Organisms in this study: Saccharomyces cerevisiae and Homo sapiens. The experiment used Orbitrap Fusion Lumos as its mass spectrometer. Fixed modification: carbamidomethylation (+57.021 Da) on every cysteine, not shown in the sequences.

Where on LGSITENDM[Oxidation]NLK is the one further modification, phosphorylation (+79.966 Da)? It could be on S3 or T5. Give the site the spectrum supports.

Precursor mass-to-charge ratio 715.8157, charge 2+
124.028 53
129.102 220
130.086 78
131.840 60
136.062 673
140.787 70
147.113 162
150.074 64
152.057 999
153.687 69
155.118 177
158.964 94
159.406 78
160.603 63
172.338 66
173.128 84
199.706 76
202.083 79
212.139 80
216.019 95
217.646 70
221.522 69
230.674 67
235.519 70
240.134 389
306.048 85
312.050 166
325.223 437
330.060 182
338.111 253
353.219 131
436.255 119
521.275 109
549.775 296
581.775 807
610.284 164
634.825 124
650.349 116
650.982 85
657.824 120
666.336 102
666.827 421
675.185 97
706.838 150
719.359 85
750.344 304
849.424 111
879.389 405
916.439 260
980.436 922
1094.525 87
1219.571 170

S3 bears the modification, and the peptide is LGS[Phospho]ITENDM[Oxidation]NLK. ion(s): b3 at 338.111 and y8 at 980.436 | fits: S3 | does not fit: T5.

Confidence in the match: very high, 99%
Explained peaks: 980.436 -> y8 | 581.775 -> y10-H3PO4++ | 666.827 -> precursor-H3PO4++ | 879.389 -> y7 | 240.134 -> b3-H3PO4 | 750.344 -> y6 | 916.439 -> y8-CH4SO | 338.111 -> b3 | 129.102 -> y1-H2O | 1219.571 -> y11-H3PO4 | 610.284 -> y11-H3PO4++ | 147.113 -> y1 | 353.219 -> b4-H3PO4 | 521.275 -> y4 | 130.086 -> y1-NH3